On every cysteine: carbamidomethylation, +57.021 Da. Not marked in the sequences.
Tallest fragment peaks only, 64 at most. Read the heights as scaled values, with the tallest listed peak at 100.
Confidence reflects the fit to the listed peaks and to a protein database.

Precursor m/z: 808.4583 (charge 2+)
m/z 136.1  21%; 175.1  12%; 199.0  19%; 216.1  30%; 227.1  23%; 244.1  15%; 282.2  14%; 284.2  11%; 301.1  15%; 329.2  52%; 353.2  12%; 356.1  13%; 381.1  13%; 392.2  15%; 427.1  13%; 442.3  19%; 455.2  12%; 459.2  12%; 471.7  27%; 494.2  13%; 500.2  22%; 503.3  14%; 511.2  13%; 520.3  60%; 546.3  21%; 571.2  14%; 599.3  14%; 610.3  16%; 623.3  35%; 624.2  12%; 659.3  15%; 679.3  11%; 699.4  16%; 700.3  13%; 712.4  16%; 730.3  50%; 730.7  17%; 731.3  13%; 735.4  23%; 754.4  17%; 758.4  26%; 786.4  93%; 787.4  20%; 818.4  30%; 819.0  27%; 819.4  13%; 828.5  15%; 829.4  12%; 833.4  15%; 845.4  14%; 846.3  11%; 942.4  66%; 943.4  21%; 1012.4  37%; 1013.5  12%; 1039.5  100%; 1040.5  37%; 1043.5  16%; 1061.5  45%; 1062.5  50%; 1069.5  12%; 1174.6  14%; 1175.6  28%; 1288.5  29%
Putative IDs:
#1 NTLILPMSALVASGTK [90%]
Modifications: none
Molecular formula: C71H126N18O22S
Calculated monoisotopic mass: 1614.9015 Da
Precursor mass error: +0.4 ppm
Intensity explained: 16%
Source protein: Methyltransferase type 11 (Tery_1067, Q116Y8)
Protein positions: 256-271
Fragment assignments:
b2-NH3 199.0
b2 216.1
a3 301.1
b3 329.2
y4 392.2
b4 442.3
y9 833.4
y11-H2O 1043.5
y11 1061.5
y12 1174.6

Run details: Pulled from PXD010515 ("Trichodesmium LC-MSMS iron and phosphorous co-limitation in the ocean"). The sample was prepared from Trichodesmium erythraeum IMS101. Sample conditions: strain: IMS101. The proteins underwent trypsin digestion. Note that the instrument was Orbitrap Fusion. MS2 resolution: low (0.5 m/z tolerance).